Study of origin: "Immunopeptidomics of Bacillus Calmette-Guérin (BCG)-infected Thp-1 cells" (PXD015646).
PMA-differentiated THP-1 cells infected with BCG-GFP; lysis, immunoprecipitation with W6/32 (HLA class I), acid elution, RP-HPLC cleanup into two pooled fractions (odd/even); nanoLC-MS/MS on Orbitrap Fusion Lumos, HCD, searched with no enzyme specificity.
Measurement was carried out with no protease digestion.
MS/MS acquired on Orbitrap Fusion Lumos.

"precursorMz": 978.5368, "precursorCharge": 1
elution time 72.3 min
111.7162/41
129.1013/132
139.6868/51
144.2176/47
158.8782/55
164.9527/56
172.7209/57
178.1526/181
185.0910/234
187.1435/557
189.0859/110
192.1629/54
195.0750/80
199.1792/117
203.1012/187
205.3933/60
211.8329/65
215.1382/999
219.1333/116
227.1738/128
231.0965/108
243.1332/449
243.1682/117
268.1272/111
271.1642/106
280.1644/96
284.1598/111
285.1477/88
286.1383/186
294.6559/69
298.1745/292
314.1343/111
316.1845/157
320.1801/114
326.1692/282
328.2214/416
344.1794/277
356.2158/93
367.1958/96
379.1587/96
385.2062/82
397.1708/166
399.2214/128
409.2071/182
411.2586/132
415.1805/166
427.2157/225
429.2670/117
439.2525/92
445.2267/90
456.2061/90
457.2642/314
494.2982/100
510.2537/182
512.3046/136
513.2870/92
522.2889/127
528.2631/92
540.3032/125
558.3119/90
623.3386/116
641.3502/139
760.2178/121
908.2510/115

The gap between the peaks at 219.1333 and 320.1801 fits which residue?
The two peaks differ by 101.0468; this matches threonine (T), residue mass 101.0477.

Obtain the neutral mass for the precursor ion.
It comes to 977.530 Da, via (m/z − 1.00728) × 1.

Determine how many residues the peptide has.
9 amino acid residues.

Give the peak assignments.
m/z 219.1333: y_2
m/z 320.1801: y_3
m/z 215.1382: b_2
m/z 328.2214: b_3
m/z 457.2642: b_4
m/z 558.3119: b_5
m/z 439.2525: b_4-18
m/z 540.3032: b_5-18
m/z 641.3502: b_6-18
m/z 187.1435: a_2
m/z 429.2670: a_4
m/z 326.1692: internal LET-18
m/z 344.1794: internal LET
m/z 356.2158: internal LLE
m/z 445.2267: internal LETT

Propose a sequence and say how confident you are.
TLLETTTSL
Confidence: 99%

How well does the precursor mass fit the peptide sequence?
Theory gives m/z 978.5354; the error is then +1.5 ppm.